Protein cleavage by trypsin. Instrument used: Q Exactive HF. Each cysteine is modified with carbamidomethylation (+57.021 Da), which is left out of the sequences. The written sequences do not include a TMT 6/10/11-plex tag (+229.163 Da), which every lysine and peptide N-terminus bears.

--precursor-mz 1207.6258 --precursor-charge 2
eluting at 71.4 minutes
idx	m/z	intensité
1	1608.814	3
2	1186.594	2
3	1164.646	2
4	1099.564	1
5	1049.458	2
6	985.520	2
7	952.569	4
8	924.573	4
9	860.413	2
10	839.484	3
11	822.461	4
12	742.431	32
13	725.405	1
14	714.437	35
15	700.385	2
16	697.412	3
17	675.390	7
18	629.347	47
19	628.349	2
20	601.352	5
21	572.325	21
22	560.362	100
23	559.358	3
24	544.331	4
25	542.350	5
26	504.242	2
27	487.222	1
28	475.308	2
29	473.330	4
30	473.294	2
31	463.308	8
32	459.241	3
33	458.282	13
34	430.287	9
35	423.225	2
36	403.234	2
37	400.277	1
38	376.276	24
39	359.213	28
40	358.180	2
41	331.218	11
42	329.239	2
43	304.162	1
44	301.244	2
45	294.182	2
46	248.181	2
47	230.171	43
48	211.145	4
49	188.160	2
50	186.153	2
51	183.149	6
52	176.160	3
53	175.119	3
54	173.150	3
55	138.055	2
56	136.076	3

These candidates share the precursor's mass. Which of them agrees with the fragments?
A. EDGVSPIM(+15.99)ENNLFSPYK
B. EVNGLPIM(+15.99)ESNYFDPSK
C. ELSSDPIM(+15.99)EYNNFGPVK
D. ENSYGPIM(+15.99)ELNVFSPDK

The answer is B. How many b and y ions match? 2 for A, 15 for B, 2 for C and 4 for D.

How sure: 0.99
Matched peaks: 136.076: imm(Y); 183.149: int. LP-28; 211.145: int. LP; 230.171: cleaved tag; 331.218: a1; 358.180: int. PIM(+15.99); 359.213: b1; 376.276: y1; 430.287: a2; 458.282: b2; 463.308: y2; 487.222: int. PIM(+15.99)E; 542.350: y3-18; 544.331: a3; 560.362: y3; 572.325: b3; 601.352: a4; 629.347: b4; 675.390: y4; 714.437: a5; 725.405: b5-17; 742.431: b5; 822.461: y5; 839.484: b6; 924.573: a7; 952.569: b7; 985.520: y6; 1099.564: y7; 1164.646: b9-64; 1186.594: y8; 1608.814: y12-64